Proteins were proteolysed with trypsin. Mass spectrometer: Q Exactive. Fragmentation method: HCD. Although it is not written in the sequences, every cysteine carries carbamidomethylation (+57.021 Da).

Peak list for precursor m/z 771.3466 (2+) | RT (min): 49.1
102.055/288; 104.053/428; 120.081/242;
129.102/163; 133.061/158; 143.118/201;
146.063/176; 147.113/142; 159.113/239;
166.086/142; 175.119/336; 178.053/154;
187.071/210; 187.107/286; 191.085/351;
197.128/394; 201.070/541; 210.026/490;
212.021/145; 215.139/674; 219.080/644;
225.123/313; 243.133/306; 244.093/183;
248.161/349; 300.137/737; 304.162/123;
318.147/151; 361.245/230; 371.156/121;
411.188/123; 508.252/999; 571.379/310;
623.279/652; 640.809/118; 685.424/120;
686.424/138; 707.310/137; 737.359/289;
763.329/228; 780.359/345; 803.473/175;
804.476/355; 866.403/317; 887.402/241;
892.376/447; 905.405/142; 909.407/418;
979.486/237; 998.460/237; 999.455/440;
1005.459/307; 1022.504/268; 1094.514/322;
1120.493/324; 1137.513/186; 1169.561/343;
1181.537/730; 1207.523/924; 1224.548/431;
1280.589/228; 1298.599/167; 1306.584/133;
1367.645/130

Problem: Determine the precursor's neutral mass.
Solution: That works out to 1540.679 Da: (m/z − 1.00728) × 2.

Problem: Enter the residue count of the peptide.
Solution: Number of residues: 13.

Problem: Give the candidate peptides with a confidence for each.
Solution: MSVSDLER(+0.98)DGFER
Probability correct: 0.90
Lower-ranked matches: none close

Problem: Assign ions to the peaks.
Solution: 102.055: immonium E; 104.053: immonium M; 120.081: immonium F; 159.113: int(SV-CO); 175.119: y1; 187.107: int(SV); 191.085: a2; 201.070: b2-H2O; 215.139: int(LE-CO); 219.080: b2; 225.123: int(LE-H2O); 243.133: int(LE); 300.137: b3-H2O; 304.162: y2; 318.147: b3; 508.252: y4; 623.279: y5; 780.359: y6; 892.376: y7-NH3; 909.407: y7; 1005.459: y8-NH3; 1120.493: y9-NH3; 1137.513: y9; 1207.523: y10-NH3; 1224.548: y10; 1306.584: y11-NH3

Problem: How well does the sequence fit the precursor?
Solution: Expected m/z 771.3487; deviation -2.7 ppm.

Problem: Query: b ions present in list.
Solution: b2 and b3.

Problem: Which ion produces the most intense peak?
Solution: It is y4 at m/z 508.252: the last 4 residues (GFER), charge 1+.

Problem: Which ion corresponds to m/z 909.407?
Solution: Assignment for m/z 909.407: y7, i.e. the last 7 residues (ERDGFER), charge 1+.